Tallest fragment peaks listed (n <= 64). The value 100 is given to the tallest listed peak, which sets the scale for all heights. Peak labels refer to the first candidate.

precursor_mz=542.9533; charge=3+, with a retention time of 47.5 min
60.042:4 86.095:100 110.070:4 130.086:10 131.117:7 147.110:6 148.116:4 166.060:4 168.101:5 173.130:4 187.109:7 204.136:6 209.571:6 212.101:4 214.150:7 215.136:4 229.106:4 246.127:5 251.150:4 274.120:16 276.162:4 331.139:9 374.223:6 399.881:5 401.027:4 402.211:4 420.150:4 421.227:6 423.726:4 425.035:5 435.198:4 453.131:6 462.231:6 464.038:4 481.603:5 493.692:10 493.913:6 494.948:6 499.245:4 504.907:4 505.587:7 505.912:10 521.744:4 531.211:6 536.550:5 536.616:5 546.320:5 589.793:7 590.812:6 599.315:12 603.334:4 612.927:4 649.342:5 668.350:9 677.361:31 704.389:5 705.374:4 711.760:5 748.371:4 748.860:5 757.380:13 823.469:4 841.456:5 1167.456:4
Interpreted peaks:
204.14: y2
546.32: y6
704.39: y8
841.46: y9
421.23: y9(2+)
599.32: y12(2+)
677.36: y14(2+)
757.38: y15(2+)
274.12: b2
331.14: b3
462.23: b8(2+)
130.09: y1-NH3
187.11: y2-NH3
590.81: y12-NH3(2+)
668.35: y14-H2O(2+)
748.37: y15-H2O(2+)
748.86: y15-NH3(2+)
246.13: a2
251.15: internal LH
86.10: imm(L/I)
110.07: imm(H)
Match: LC[+57.0215]GVDQLHTGTAGLGK (fairly high)
Calculated monoisotopic mass: 1625.8195 Da; Error: +11.4 ppm; Share of listed intensity explained: 55%; Bond coverage: 8 of 15; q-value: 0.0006

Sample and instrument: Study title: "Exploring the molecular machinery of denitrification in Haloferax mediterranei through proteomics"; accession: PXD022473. Organism: Haloferax mediterranei ATCC 33500. Conditions of this sample: strain: R-4 (ATCC 33500); material: membrane fraction (detergent micelles); genotype: wild type; treatment: anaerobic with 50 mM nitrate (denitrifying); time: 6 days anaerobic incubation; medium: 20% salt water with 0.5% yeast extract; extract: Triton X-100 solubilised membrane proteins; method: reversed-phase peptide LC, positive ESI QTOF, Auto MS/MS. Proteins were cut into peptides with trypsin. MS/MS fragmentation: CID.